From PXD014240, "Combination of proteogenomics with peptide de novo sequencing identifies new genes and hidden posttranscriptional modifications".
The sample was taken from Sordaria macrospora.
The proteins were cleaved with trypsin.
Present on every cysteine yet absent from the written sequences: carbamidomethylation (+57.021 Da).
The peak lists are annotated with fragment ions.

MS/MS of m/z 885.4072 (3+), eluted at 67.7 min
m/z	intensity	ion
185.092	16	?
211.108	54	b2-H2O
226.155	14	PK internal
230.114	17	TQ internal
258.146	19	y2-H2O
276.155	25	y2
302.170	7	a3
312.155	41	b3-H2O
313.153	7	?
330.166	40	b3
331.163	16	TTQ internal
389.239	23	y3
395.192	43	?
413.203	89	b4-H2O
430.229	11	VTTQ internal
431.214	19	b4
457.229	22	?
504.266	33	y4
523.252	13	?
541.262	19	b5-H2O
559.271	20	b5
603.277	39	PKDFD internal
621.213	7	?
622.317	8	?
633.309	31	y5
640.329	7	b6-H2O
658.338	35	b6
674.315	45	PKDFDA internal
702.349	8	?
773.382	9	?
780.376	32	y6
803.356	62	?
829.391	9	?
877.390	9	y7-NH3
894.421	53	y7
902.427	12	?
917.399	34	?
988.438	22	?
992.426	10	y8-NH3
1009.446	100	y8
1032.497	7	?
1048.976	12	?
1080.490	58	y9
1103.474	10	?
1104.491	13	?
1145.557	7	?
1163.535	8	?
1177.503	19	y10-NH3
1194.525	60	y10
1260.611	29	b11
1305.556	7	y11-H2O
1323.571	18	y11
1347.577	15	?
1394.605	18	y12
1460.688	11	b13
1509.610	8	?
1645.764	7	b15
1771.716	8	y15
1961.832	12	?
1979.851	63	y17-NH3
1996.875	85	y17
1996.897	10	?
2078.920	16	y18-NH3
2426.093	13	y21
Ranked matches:
1. [Acetyl]-SVTTQVPKDFDAENADNFEDIEK (prob. 0.99)
Modifications: acetylation on the N-terminus
Intensity explained: 77%
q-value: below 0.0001
Protein: Protein PBDC1 homolog (SMACR_08614, A0A8S8ZHK7)
Precursor neutral mass: 2653.200 Da
Residues the ladder does not order: S1-V2, P7-K8, D9-D11, E22-K23